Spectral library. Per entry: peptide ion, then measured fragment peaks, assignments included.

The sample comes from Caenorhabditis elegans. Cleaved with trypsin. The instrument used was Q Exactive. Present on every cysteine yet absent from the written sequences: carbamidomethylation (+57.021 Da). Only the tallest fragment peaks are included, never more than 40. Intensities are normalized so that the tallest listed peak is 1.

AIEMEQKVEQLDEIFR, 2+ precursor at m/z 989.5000
157.133:0.094 <a2>
175.119:0.108 <y1>
185.128:0.168 <b2>
201.123:0.117
210.025:0.622
229.119:0.153
261.089:0.109 <internal-EM>
300.155:0.174
314.171:0.554 <b3>
322.186:0.098 <y2>
435.271:0.162 <y3>
460.250:0.206
510.250:0.139
528.269:0.137
546.263:0.131
564.313:0.412 <y4>
574.260:0.145 <b5>
607.314:0.151
679.344:0.348 <y5>
694.368:0.164 <y11-NH3++>
735.378:0.103
743.389:0.106
792.417:0.176 <y6>
806.417:0.466
832.916:0.197 <y13++>
888.931:0.140 <y14-NH3++>
905.499:0.119
920.471:0.346 <y7>
929.475:0.336 <b8>
1049.527:1.000 <y8>
1079.542:0.543
1148.594:0.998 <y9>
1151.589:0.552
1247.136:0.119
1263.668:0.385
1276.682:0.589 <y10>
1350.706:0.562
1387.718:0.152 <y11-NH3>
1404.732:0.200 <y11>
1533.769:0.153 <y12>
Probability correct: 99%

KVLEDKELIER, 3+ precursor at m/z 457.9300
110.072:0.101
120.081:0.057
129.103:1.000
155.305:0.069
173.129:0.070
175.119:0.308 <y1>
183.150:0.255
199.180:0.129
215.137:0.092 <internal-LE-CO>
226.119:0.100
243.134:0.075 <internal-LE>
270.690:0.071
278.430:0.074
304.163:0.140 <y2>
413.225:0.081 <b7-NH3++>
417.241:0.223 <y3>
452.252:0.254 <parent-NH3+++>
461.544:0.069
487.684:0.092
508.731:0.138
530.329:0.460 <y4>
563.754:0.108
564.743:0.159
572.812:0.373 <y9++>
622.346:0.137 <y10++>
649.204:0.084
659.363:0.331 <y5>
902.490:0.141 <y7>
Probability correct: 90%

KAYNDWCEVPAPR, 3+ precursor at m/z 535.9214
120.081:0.063
129.102:0.098
133.043:0.042 <imm C(cam)>
157.133:0.063
159.092:0.074 <imm W>
169.133:0.100 <internal-VP-CO>
175.119:0.057 <y1>
185.129:0.085
197.128:0.085 <internal-VP>
220.634:0.140 <y4++>
232.140:0.041
255.145:0.112 <y2-NH3>
272.172:0.075 <y2>
290.081:0.051 <internal-CE>
299.061:0.298
318.178:0.063
343.209:0.039 <y3>
361.182:0.049
366.687:0.039
415.036:0.111
431.261:0.065
438.239:0.094
440.261:1.000 <y4>
486.766:0.449
530.329:0.049
539.330:0.100 <y5>
592.271:0.068 <b5>
668.373:0.085 <y6>
702.349:0.050
732.367:0.048
740.454:0.039
778.333:0.063
828.403:0.042 <y7>
847.374:0.068
850.424:0.052
875.472:0.381
886.498:0.093
937.453:0.067
957.537:0.084
1067.424:0.133 <b8>
Probability correct: 99%